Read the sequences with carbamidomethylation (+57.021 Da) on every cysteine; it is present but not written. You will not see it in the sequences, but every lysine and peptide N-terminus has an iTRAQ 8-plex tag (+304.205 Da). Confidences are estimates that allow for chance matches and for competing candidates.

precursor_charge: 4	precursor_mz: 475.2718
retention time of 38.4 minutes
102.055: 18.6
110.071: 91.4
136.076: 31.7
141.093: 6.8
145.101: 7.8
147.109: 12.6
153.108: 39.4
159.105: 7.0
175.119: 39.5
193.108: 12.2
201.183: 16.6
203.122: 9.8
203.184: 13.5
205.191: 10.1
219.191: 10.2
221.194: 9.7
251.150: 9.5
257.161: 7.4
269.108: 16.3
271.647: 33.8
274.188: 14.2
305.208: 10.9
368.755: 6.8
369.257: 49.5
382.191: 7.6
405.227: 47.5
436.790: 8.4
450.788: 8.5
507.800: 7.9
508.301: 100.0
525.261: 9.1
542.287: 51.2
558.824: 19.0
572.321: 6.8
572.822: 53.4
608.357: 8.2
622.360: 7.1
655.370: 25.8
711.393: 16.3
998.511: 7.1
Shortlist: {"KYDEVLHMVR": "confident, 99%"}
Bonds covered: 9 of 9
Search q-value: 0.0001
Protein's organism: Capra hircus
Measured neutral mass: 1897.058 Da
Order not fixed by the main ion series: none
Explained peaks: 102.055 Imm-E | 110.071 Imm-H | 136.076 Imm-Y | 175.119 y1 | 251.150 internal-LH | 257.161 y2-NH3 | 269.108 internal-HM | 271.647 y4²⁺ | 274.188 y2 | 369.257 b1²⁺ | 382.191 internal-LHM | 405.227 y3 | 450.788 b2²⁺ | 508.301 b3²⁺ | 525.261 y4-NH3 | 542.287 y4 | 572.822 b4²⁺ | 622.360 b5²⁺ | 655.370 y5 | 998.511 y8

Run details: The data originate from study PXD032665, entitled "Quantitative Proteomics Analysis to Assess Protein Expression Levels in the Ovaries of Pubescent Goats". The sample derives from Capra hircus. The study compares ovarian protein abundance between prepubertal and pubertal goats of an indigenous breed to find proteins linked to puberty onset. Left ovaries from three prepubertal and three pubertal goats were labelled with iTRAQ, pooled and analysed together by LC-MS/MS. Sample details: strain: Anhui white goat; material: ovary; itraq mix: prepubertal and pubertal ovaries. Digested with trypsin. Acquisition was done on Q Exactive HF.